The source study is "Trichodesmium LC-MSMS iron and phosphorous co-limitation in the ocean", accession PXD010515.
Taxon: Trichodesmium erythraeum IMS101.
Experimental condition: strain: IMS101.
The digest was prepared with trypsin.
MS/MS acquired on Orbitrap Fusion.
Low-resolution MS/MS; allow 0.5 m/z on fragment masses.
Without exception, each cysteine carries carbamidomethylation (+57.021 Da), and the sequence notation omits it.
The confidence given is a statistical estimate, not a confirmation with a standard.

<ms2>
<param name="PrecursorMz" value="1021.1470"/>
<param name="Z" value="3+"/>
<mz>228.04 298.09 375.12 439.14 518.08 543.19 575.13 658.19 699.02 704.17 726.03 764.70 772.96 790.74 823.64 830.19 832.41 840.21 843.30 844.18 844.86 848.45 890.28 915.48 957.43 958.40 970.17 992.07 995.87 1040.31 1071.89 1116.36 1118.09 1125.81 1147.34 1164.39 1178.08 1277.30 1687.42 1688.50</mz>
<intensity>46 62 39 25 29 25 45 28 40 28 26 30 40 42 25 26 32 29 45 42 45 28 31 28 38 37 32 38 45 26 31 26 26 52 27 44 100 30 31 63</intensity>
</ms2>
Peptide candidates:
1. LTTWECVQENIPVTLISDNMAAHCMK (confidence 90%)
Modifications: only the fixed ones | Elemental formula: C130H209N35O42S4 | Calculated monoisotopic mass: 3060.4177 Da | Matched intensity: 21% | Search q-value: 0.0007 | Protein: Methylthioribose-1-phosphate isomerase (mtnA, Q113K5) | Species: Trichodesmium erythraeum | Residues whose order the peaks leave open: L1-V7, Q8-I11, P12-L15, S17-A22, H23-K26
Matched peaks: y4 at 575.13, y10 at 1164.39, y11 at 1277.30, y15²⁺ at 844.86, b7 at 890.28, y7-H2O at 830.19, b3-H2O at 298.09, b9 or y10-NH3 at 1147.34